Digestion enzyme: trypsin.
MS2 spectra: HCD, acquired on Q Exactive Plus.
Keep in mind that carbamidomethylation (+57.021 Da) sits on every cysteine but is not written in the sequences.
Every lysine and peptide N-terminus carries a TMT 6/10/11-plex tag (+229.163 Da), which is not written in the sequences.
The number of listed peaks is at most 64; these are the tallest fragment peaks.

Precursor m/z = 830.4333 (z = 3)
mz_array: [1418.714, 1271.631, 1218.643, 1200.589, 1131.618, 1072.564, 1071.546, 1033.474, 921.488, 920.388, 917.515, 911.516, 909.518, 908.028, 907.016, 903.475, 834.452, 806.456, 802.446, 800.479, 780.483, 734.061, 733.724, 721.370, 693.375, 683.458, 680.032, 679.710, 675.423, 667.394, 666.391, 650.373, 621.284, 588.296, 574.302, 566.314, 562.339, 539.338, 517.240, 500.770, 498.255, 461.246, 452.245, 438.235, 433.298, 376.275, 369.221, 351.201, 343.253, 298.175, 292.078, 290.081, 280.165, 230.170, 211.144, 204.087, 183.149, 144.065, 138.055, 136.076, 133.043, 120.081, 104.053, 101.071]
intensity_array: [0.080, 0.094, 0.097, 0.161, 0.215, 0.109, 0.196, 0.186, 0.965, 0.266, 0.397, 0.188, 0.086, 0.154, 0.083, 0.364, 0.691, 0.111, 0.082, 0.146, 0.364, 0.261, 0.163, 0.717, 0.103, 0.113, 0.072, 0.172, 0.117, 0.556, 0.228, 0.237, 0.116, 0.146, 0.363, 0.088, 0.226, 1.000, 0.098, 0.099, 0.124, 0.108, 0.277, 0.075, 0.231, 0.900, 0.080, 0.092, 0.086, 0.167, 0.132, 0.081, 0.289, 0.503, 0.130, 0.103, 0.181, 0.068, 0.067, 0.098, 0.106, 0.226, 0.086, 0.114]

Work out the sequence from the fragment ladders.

The precursor is at m/z 830.4333, its charge is 3+, and its neutral mass is 2488.278 Da.

y series, read from the C-terminus, starting from water plus a proton (19.018):
y1 376.275: +357.257 = K(+229.16)
y2 539.338: +163.063 = Y
y3 667.394: +128.056 = Q
y4 780.483: +113.089 = L/I
y5 911.516: +131.033 = M
y6 1071.546: +160.030 = C(+57.02)
y7 1200.589: +129.043 = E
y8 1271.631: +71.042 = A
From the last y ion to the whole peptide (MH+): 1217.65 = a gap that this step does not resolve

From the N-terminus, the b series, with one proton (1.007) as its origin:
b 574.302: +573.295 = a gap that this step does not resolve
b 721.370: +147.068 = F
b 834.452: +113.082 = L/I
b 921.488: +87.036 = S
b 1131.618: +210.130 = a gap consistent with L/I + P
b 1218.643: +87.025 = S
b 1418.714: +200.071 = a gap consistent with A + E

Combined: <573.295>FLS<210.130>SAECMLQYK. These steps give only the mass of each gap. Read L as L or I.

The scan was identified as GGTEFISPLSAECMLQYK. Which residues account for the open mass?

Gap 573.295 -> (+229.16)-GGTE (573.296)
Gap 210.130 -> PL (210.137)
Its calculated mass is 2488.275 Da, and the precursor gives 2488.278.

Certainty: firm
Peak assignments: imm Q (101.071) | imm M (104.053) | imm F (120.081) | imm C(cam) (133.043) | imm Y (136.076) | internal-PL-CO (183.149) | internal-PL (211.144) | intact tag (230.170) | internal-ISP-H2O (280.165) | internal-EC (290.081) | internal-CM (292.078) | internal-ISP (298.175) | y1 (376.275) | internal-PLSAE (498.255) | y2 (539.338) | b4 (574.302) | y3-NH3 (650.373) | y3 (667.394) | a5 (693.375) | b5 (721.370) | y4 (780.483) | a6 (806.456) | b6 (834.452) | b7-H2O (903.475) | y5 (911.516) | b7 (921.488) | y6 (1071.546) | b9 (1131.618) | y7 (1200.589) | b10 (1218.643) | y8 (1271.631) | b12 (1418.714)